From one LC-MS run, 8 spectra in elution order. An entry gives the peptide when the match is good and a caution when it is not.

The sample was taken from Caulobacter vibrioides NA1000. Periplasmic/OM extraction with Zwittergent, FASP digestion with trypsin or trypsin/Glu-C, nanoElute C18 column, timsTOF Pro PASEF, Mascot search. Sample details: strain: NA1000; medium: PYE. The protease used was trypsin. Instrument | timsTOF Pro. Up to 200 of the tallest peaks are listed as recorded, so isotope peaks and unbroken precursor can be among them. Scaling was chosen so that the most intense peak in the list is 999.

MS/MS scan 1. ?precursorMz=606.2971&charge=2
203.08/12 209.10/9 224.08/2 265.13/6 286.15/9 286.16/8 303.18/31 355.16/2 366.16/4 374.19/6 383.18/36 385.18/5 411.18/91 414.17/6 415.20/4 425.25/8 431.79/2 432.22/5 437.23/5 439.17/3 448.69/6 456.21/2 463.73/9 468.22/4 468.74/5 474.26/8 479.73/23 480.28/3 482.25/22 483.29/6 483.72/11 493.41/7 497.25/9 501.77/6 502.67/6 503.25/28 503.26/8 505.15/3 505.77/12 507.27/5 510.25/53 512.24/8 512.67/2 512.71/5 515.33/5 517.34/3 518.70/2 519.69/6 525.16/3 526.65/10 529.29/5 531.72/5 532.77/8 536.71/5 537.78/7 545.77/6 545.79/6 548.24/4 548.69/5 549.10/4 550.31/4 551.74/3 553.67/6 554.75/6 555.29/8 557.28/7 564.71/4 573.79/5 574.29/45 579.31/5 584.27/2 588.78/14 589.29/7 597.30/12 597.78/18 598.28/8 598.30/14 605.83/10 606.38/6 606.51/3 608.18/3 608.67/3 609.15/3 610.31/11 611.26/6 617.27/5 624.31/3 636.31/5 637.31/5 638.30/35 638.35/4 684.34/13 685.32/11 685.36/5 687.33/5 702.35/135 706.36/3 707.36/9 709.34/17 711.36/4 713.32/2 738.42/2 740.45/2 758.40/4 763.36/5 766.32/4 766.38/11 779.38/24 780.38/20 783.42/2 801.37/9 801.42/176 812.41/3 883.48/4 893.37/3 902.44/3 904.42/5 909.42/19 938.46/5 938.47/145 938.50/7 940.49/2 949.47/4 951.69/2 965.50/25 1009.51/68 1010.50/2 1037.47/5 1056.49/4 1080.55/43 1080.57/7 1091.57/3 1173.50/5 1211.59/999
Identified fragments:
303.18 y2 +QR
432.22 y3 +E
503.25 y4 +A
574.29 y5 +A
702.35 y6 +Q
801.42 y7 +V
938.47 y8 +H
1009.51 y9 +A
1080.55 y10 +A
203.08 b2 +MA
411.18 b4 +AH
510.25 b5 +V
638.30 b6 +Q
709.34 b7 +A
909.42 b9 +AE
1037.47 b10 +Q
286.15 y2-NH3
415.20 y3-NH3
684.34 y6-H2O
685.32 y6-NH3
763.36 b8-NH3
383.18 a4
482.25 a5
610.31 a6
597.78 parent-NH3^2
1211.59 parent
209.10 int AH
598.28 parent-NH3^2 isotope
Likeliest peptide: MAAHVQAAEQR
ID confidence: 99%

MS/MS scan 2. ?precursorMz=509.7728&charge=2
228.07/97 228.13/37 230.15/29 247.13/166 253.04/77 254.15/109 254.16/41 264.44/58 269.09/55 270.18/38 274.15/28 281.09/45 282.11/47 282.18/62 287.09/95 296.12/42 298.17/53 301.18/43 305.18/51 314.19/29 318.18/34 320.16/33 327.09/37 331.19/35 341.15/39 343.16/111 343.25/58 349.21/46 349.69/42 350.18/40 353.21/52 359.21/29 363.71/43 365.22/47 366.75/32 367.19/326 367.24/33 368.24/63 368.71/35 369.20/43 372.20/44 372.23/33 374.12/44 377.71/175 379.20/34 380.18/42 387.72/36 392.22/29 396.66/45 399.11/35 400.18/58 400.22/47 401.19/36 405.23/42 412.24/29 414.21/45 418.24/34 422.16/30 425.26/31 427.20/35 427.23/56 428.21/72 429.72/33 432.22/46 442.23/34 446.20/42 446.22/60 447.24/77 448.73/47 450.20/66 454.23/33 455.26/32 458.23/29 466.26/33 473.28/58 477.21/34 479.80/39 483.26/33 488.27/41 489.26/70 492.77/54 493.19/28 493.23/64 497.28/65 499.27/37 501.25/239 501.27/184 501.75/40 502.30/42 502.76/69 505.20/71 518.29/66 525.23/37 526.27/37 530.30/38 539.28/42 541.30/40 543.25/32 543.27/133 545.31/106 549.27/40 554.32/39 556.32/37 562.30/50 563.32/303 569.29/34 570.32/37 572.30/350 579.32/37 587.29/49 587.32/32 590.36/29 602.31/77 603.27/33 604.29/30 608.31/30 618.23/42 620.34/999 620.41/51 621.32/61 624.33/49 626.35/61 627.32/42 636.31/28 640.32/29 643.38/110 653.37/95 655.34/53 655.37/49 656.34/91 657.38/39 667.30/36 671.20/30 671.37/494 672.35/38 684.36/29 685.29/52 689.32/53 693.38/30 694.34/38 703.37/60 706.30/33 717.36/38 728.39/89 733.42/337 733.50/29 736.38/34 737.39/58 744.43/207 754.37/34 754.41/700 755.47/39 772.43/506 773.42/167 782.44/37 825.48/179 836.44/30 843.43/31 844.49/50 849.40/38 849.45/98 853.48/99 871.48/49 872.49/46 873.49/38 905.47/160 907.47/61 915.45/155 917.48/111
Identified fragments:
247.13 y2 +VE
447.24 y4 +VT
518.29 y5 +A
917.48 y9
230.15 b2 +TK
501.27 b5 +DGV
572.30 b6 +A
671.37 b7 +V
772.43 b8 +T
871.48 b9 +V
483.26 b5-H2O
653.37 b7-H2O
754.41 b8-H2O
377.71 b8-H2O^2
853.48 b9-H2O
427.23 b9-H2O^2
744.43 a8
270.18 int VAV
343.16 int DGVA
400.22 int KDGV
872.49 b9 isotope
873.49 b9 2nd isotope
Likeliest peptide: TKDGVAVTVE
ID confidence: 99%

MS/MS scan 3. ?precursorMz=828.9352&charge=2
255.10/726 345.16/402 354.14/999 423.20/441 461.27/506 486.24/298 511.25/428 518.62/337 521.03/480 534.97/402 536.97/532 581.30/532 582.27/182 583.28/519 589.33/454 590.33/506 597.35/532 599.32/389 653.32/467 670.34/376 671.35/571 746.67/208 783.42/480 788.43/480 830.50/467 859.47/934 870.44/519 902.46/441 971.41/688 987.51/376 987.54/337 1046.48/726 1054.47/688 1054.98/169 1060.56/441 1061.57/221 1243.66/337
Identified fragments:
461.27 y5
589.33 y6 +Q
788.43 y8 +QA
859.47 y9 +A
987.51 y10 +Q
486.24 b6
599.32 b7 +L
670.34 b8 +A
581.30 b7-H2O
653.32 b8-NH3
Likeliest peptide: NSAAAALAQAQAQATAAK
ID confidence: 90%

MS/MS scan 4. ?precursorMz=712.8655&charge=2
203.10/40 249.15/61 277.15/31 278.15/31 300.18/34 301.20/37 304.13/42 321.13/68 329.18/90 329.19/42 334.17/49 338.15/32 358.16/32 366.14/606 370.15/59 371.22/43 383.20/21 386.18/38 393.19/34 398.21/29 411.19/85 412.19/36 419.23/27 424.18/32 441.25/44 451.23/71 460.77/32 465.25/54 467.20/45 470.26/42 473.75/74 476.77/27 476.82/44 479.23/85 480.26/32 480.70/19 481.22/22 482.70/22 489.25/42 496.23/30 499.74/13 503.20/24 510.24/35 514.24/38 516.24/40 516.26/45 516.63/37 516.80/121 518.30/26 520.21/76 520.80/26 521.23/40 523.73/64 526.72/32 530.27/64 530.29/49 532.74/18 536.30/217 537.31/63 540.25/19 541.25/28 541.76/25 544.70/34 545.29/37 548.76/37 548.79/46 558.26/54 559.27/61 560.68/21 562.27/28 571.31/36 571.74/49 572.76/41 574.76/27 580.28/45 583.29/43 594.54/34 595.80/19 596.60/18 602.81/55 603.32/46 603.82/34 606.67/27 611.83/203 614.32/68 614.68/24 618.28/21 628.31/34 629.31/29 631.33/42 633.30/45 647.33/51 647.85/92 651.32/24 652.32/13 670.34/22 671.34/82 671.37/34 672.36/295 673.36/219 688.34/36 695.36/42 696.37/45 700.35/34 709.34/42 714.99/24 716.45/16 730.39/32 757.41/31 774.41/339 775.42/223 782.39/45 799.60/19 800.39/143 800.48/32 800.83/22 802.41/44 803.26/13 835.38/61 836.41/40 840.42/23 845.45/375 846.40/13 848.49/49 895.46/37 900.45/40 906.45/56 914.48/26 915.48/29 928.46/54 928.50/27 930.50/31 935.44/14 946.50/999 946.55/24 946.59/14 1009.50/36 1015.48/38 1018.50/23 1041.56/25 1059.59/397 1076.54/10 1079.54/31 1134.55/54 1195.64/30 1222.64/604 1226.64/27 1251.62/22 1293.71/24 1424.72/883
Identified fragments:
536.30 y4
774.41 y6 +TH
845.45 y7 +A
946.50 y8 +T
473.75 y8^2
1059.59 y9 +I
530.29 y9^2
1222.64 y10 +Y
611.83 y10^2
647.33 y11^2 +A
366.14 b3 +MAY
479.23 b4 +I
580.28 b5 +T
651.32 b6 +A
518.30 y4-H2O
928.50 y8-H2O
465.25 y8-NH3^2
1041.56 y9-H2O
602.81 y10-H2O^2
603.32 y10-NH3^2
562.27 b5-H2O
633.30 b6-H2O
1018.50 b9-H2O
338.15 a3
1424.72 parent
386.18 int THF
398.21 int HFL
411.19 int TATH
603.82 y10-NH3^2 isotope
652.32 b6 isotope
775.42 y6 isotope
Likeliest peptide: MAYITATHFLEK
ID confidence: 60%
Lower-ranked matches: anything else, 40%

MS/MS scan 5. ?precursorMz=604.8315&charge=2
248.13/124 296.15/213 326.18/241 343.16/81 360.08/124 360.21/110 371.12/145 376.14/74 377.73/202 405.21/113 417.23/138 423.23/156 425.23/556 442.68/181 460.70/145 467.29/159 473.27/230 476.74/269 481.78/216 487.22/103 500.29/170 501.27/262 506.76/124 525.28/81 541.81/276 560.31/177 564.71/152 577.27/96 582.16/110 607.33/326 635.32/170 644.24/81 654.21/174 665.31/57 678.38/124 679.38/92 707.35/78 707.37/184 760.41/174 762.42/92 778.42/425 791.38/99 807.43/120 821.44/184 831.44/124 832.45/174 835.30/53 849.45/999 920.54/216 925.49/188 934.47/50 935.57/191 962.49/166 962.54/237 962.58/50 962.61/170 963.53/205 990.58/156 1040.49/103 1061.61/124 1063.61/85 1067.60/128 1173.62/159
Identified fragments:
360.21 y3 +LVE
423.23 b4
707.37 b7 +NGL
778.42 b8 +A
849.45 b9 +A
425.23 b9^2
962.54 b10 +L
481.78 b10^2
1061.61 b11 +V
577.27 b6-NH3
760.41 b8-H2O
831.44 b9-H2O
679.38 a7
Likeliest peptide: TLAHNGLAALVE
ID confidence: 99%

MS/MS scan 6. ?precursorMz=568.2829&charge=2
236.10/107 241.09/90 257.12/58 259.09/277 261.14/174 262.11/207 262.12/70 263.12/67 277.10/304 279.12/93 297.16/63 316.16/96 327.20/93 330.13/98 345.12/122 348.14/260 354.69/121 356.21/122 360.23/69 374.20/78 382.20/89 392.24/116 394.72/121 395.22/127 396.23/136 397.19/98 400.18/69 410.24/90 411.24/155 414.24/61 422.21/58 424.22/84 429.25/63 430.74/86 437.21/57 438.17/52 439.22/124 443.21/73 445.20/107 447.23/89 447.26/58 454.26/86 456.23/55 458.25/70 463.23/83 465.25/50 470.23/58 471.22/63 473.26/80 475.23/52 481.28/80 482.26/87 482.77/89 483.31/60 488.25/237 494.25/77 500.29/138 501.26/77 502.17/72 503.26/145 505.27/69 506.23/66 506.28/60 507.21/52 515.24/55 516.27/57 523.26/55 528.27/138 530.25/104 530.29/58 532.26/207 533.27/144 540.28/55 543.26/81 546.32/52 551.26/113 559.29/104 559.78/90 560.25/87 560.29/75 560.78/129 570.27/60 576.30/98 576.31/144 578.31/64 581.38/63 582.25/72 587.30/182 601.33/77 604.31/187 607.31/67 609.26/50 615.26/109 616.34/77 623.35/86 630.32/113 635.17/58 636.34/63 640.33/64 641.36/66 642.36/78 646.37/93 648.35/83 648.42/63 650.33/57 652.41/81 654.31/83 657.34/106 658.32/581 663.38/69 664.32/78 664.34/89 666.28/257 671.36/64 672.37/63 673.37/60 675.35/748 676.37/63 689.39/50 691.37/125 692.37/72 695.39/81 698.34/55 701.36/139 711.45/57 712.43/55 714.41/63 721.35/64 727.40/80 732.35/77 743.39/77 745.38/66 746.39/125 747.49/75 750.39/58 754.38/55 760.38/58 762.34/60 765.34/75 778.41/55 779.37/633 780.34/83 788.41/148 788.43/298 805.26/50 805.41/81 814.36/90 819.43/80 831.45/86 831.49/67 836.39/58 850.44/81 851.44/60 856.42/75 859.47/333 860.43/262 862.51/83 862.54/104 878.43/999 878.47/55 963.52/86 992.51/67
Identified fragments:
277.10 y2 +EE
348.14 y3 +A
532.26 y5 +AL
262.12 b2 +FN
604.31 b6
675.35 b7 +A
788.43 b8 +L
859.47 b9 +A
259.09 y2-H2O
330.13 y3-H2O
443.21 y4-H2O
658.32 b7-NH3
576.31 a6
533.27 y5 isotope
Likeliest peptide: FNVTAAALAEE
ID confidence: 98%

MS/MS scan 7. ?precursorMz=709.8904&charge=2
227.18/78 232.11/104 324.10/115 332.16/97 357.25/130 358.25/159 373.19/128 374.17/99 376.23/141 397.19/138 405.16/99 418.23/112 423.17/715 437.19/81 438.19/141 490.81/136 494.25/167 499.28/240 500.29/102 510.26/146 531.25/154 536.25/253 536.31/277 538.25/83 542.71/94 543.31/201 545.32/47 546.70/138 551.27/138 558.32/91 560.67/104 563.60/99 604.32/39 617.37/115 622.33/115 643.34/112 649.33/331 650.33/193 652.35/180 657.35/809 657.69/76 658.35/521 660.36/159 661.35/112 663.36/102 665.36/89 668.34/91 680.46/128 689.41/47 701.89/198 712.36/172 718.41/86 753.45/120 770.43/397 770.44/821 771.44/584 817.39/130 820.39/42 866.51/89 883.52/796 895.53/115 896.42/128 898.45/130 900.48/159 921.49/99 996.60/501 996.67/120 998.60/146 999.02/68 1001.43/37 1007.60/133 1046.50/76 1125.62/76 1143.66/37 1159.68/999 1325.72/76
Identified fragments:
357.25 y3 +LPK
543.31 y5 +GE
657.35 y6 +N
770.44 y7 +L
883.52 y8 +L
996.60 y9 +L
1159.68 y10 +Y
660.36 y11^2 +C[Carbamidomethyl]
423.17 b3 +VC[Carbamidomethyl]Y
536.25 b4 +L
649.33 b5 +L
405.16 b3-H2O
232.11 a2
324.10 int C[Carbamidomethyl]Y
650.33 b5 isotope
658.35 y6 isotope
771.44 y7 isotope
Likeliest peptide: VC[Carbamidomethyl]YLLLNGELPK
ID confidence: 99%

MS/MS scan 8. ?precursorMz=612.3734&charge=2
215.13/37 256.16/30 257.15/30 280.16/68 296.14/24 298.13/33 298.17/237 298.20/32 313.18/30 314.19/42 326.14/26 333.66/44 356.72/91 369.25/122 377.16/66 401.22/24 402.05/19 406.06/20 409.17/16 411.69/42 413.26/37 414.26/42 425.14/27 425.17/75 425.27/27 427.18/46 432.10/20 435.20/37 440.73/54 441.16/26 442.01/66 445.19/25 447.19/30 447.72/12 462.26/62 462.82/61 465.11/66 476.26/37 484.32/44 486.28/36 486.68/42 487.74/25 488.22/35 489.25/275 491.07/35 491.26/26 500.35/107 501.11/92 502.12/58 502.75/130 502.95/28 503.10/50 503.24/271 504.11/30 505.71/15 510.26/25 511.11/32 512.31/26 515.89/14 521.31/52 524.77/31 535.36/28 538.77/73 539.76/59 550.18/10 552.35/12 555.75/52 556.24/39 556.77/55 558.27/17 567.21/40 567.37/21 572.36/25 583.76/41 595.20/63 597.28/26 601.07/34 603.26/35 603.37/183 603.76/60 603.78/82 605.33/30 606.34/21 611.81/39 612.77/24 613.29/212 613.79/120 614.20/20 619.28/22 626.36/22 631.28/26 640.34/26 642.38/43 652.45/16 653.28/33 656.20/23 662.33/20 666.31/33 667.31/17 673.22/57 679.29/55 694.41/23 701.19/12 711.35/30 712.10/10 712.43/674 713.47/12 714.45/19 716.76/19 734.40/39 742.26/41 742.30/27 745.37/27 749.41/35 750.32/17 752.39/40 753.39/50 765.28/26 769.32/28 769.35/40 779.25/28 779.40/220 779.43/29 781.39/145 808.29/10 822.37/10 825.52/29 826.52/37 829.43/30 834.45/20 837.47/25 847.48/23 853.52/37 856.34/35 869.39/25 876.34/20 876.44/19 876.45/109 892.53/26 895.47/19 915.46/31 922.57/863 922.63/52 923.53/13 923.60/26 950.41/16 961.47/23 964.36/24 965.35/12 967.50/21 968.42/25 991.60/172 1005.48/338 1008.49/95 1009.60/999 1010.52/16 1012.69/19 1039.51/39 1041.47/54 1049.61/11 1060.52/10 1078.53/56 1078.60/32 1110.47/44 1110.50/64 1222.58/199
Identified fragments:
500.35 y4
712.43 y6 +PD
356.72 y6^2
825.52 y7 +L
413.26 y7^2
922.57 y8 +P
1009.60 y9 +S
215.13 b2 +TL
512.31 b5 +SPL
837.47 b8 +PDL
1049.61 b10 +LV
694.41 y6-H2O
991.60 y9-H2O
603.37 parent-H2O^2
280.16 int LSP-H2O
298.17 int LSP
Likeliest peptide: TLSPLPDLLVR
ID confidence: 95%